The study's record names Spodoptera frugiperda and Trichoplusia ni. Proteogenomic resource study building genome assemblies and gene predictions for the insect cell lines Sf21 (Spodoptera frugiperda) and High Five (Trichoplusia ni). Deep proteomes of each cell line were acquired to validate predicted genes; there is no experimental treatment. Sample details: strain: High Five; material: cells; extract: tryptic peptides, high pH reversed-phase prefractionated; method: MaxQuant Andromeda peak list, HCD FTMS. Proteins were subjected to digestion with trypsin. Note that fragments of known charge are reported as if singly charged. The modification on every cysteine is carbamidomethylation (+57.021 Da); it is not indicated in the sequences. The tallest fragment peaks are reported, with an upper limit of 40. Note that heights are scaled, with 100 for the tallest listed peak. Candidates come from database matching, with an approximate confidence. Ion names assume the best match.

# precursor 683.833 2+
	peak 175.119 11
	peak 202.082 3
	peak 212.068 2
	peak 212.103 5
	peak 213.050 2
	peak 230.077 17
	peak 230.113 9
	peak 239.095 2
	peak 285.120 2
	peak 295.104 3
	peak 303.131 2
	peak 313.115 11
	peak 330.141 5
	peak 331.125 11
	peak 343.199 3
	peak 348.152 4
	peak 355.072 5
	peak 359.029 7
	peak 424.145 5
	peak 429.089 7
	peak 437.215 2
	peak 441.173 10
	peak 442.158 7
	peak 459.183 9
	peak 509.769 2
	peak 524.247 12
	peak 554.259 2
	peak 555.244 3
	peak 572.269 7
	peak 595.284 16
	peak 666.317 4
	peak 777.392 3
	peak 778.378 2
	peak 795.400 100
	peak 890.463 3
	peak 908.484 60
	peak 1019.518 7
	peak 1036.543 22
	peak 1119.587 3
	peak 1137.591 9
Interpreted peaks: 175.119 is y1 +R | 437.215 is y3 +FD | 524.247 is y4 +S | 595.284 is y5 +A | 795.400 is y7 +LS | 908.484 is y8 +I | 1036.543 is y9 +Q | 1137.591 is y10 +T | 230.077 is b2 +DN | 331.125 is b3 +T | 459.183 is b4 +Q | 572.269 is b5 +I | 777.392 is y7-H2O | 778.378 is y7-NH3 | 1019.518 is y9-NH3 | 509.769 is y9-H2O^2+ | 1119.587 is y10-H2O | 212.068 is b2-H2O | 213.050 is b2-NH3 | 313.115 is b3-H2O | 441.173 is b4-H2O | 442.158 is b4-NH3 | 554.259 is b5-H2O | 555.244 is b5-NH3 | 202.082 is a2 | 303.131 is a3 | 212.103 is int TQ-H2O | 230.113 is int TQ | 343.199 is int TQI
Plausible peptides:
- DNTQILSASFDR (99%)
Elemental formula: C57H91N17O22
Monoisotopic mass: 1365.6525 Da
Bonds covered: 8 of 11
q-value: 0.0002
Protein match: WD40 repeat-containing protein SMU1 (LOC118270110, A0A9R0D673)
Protein positions: 318-329
Organism: Spodoptera frugiperda
Neutral mass: 1365.651 Da
Stretches of unproven order: D1-N2, L6-S7, F10-D11